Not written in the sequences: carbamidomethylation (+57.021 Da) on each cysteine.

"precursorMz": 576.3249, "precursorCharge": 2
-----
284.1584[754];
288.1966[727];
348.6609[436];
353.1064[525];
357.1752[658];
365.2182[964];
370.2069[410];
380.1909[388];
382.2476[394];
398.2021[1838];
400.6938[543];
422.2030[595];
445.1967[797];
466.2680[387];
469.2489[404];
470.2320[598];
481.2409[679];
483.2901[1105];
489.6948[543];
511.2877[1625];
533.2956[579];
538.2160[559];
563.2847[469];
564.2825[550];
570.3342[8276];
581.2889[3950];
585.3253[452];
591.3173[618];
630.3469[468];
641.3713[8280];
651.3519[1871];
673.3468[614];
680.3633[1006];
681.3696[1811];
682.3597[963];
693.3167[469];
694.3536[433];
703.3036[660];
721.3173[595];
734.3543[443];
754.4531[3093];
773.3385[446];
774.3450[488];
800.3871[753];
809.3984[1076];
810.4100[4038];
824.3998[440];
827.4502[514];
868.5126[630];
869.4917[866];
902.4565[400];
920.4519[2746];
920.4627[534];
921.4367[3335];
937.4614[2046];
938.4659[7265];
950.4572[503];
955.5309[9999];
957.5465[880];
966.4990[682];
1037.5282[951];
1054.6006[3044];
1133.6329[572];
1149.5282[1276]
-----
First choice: PVSNIAPAAVGR
Estimated confidence: confident
Modifications: none
Calculated mass: 1150.6459 Da
Precursor error: -9.2 ppm
Organism: Mus musculus
Precursor neutral mass: 1150.635 Da
Termini: one end was not made by the enzyme
Residues the ladder does not order: P7-R12
Marked peaks:
284.1584,b3
370.2069,a4
380.1909,b4-H2O
398.2021,b4
483.2901,a5
511.2877,b5
570.3342,y6
641.3713,y7
754.4531,y8
868.5126,y9
955.5309,y10
1054.6006,y11

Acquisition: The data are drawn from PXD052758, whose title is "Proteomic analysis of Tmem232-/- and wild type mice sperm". The biological material was derived from Mus musculus. Experimental condition: material: sperm from caudal epididymis; time: 8 weeks old; multiplexed genotypes: Tmem232 knockout and wild type. Proteins were subjected to digestion with trypsin. The spectra were recorded on timsTOF Pro. The software merged each recognised isotope cluster into one peak at charge 1.